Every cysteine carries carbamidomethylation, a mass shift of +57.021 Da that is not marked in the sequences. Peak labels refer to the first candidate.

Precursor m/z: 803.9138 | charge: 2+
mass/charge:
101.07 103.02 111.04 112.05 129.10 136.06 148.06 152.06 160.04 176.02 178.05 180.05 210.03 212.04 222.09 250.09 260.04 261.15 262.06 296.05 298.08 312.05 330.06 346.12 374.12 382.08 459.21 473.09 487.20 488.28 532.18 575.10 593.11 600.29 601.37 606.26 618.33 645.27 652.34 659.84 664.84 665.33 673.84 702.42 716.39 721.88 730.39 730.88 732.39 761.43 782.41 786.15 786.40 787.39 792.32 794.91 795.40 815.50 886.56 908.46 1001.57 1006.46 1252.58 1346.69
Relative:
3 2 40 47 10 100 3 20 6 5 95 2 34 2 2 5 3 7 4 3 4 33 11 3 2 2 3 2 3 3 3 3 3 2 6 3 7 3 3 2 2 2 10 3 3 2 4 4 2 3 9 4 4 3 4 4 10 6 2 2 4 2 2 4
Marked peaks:
immonium Q 101.07
y(1) 148.06
y(2) 261.15
b(4) 488.28
b(5) 601.37
y(5) 606.26
b(12)-H2O++ 664.84
b(12)-NH3++ 665.33
b(12)++ 673.84
b(6) 702.42
b(13)++ 730.39
b(13)++ iso1 730.88
y(7) 792.32
precursor-H2O++ 794.91
precursor-NH3++ 795.40
b(7) 815.50
b(9) 1001.57
y(9) 1006.46
b(12) 1346.69
Call: (carb)-TSKKITIADCGQLE
Est. probability: 0.40

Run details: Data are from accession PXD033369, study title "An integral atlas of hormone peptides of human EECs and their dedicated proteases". The sample analysed here came from Homo sapiens. The sample: genotype: PCSK1 knockout. Enzyme used for proteolysis: trypsin. The experiment used Orbitrap Exploris 480 as its mass spectrometer.